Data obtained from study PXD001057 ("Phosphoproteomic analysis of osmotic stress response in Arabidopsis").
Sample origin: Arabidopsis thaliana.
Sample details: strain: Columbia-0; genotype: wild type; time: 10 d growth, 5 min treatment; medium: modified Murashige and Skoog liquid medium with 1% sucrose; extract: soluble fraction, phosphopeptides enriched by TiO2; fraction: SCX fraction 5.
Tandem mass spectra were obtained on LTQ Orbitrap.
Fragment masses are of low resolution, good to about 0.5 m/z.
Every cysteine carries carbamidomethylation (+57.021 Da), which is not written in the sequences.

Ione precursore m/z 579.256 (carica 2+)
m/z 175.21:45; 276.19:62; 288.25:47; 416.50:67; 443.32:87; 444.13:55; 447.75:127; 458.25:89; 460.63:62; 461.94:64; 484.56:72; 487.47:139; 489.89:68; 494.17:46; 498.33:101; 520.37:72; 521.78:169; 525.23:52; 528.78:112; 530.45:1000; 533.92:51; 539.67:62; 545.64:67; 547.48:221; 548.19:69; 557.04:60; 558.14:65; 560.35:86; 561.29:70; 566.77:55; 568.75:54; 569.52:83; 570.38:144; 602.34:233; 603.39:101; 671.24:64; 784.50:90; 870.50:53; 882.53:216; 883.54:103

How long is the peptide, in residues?
Residues: 10.

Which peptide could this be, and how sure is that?
DM[+15.9949]GKPGLS[+79.9663]TR
Conf.: very likely
Other possibilities: DM[+15.9949]GKPGLST[+79.9663]R [long shot]

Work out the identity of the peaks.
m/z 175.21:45 y1; 276.19:62 y2; 288.25:47 ?; 416.50:67 ?; 443.32:87 y3; 444.13:55 ?; 447.75:127 ?; 458.25:89 y4-98; 460.63:62 ?; 461.94:64 ?; 484.56:72 ?; 487.47:139 ?; 489.89:68 ?; 494.17:46 ?; 498.33:101 ?; 520.37:72 ?; 521.78:169 y9^2; 525.23:52 ?; 528.78:112 ?; 530.45:1000 precursor-98^2; 533.92:51 ?; 539.67:62 ?; 545.64:67 ?; 547.48:221 ?; 548.19:69 ?; 557.04:60 ?; 558.14:65 ?; 560.35:86 ?; 561.29:70 ?; 566.77:55 ?; 568.75:54 ?; 569.52:83 ?; 570.38:144 precursor-18^2; 602.34:233 b6; 603.39:101 b6 13C; 671.24:64 ?; 784.50:90 b8-98; 870.50:53 ?; 882.53:216 b8; 883.54:103 b8 13C

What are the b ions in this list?
b6 and b8.

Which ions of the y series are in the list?
y1, y2, y3 and y9.

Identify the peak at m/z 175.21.
m/z 175.21 is assigned as y1, that is, the last residue (R), charge 1+.

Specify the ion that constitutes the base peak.
The ion observed at m/z 530.45 is precursor-98^2. It represents the whole peptide after loss of phosphoric acid.